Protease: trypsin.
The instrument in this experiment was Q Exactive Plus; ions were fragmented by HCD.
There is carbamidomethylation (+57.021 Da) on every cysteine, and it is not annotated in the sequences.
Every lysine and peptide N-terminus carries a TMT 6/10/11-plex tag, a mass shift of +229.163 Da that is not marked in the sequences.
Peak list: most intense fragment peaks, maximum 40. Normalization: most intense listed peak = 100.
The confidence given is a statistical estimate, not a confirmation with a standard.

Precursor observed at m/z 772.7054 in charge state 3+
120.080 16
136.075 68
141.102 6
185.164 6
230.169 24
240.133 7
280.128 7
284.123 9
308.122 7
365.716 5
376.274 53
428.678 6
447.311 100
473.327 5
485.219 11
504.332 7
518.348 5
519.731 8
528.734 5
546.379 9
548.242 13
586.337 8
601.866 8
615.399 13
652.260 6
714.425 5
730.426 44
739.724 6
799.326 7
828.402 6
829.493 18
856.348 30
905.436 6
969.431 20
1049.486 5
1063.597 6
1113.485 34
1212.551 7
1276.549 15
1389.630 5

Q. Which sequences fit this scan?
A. M[Oxidation]CDFGISGYLVDS[Phospho]VAK (0.99)

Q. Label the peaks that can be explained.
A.
376.274 y1
447.311 y2
546.379 y3
828.402 y5
652.260 b3
799.326 b4
856.348 b5
969.431 b6
1113.485 b8
1276.549 b9
1389.630 b10
615.399 y4-H3PO4
730.426 y5-H3PO4
365.716 y5-H3PO4(2+)
829.493 y6-H3PO4
905.436 b6-CH4SO
1049.486 b8-CH4SO
1212.551 b9-CH4SO
308.122 int(SGY)
120.080 imm. F
136.075 imm. Y
230.169 tag ion

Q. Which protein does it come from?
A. Dual specificity mitogen-activated protein kinase kinase 6 (map2k6, Q9DGE0), residues 222 to 237.